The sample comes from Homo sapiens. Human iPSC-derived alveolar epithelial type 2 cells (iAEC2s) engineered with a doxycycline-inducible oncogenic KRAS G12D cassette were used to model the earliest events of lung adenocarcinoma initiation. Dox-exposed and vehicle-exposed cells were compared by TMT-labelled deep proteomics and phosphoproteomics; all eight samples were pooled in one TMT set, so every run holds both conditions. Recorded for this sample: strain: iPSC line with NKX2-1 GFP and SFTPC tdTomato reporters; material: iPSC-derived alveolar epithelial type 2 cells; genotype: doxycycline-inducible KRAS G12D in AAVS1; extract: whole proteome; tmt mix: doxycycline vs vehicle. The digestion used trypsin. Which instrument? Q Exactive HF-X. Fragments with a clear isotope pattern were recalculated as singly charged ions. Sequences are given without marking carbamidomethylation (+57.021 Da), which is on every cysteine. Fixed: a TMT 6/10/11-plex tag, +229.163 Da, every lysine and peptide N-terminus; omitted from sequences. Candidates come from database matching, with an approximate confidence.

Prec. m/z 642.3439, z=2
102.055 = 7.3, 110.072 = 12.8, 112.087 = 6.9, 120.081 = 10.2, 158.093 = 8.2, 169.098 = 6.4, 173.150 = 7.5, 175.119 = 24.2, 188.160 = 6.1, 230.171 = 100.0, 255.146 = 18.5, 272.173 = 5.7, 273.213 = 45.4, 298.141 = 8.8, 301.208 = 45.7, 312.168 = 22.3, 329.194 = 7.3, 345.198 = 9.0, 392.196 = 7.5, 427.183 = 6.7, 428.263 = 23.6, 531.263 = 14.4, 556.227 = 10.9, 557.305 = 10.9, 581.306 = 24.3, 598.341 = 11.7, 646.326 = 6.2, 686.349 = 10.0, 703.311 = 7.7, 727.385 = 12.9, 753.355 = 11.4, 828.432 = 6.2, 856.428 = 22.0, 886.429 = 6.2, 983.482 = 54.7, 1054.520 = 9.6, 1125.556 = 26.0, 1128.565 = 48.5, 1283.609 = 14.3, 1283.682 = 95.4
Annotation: 175.119: y1 +R; 272.173: y2 +P; 329.194: y3 +G; 428.263: y4 +V; 557.305: y5 +E; 686.349: y6 +E; 886.429: y8 +AE; 983.482: y9 +P; 301.208: b1 +A; 598.341: b4 +PAE; 727.385: b5 +E; 856.428: b6 +E; 158.093: y1-NH3; 255.146: y2-NH3; 312.168: y3-NH3; 273.213: a1; 828.432: a6; 1283.682: parent; 169.098: internal PA; 298.141: internal PAE; 427.183: internal PAEE; 556.227: internal PAEEE; 102.055: Imm-E; 112.087: Imm-R-NH3; 230.171: cleaved tag
Putative peptide: APAEEEVGPR (99%)
Elemental formula: C52[13C]4H91N14[15N]O19
Theoretical neutral mass: 1282.6720 Da
Precursor mass error: +1.0 ppm
Backbone bonds with an ion: 8 of 9
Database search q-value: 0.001
Source protein: Calmodulin-regulated spectrin-associated protein 3 (CAMSAP3, Q9P1Y5)
Organism: Homo sapiens
Order taken from the database: A3-E4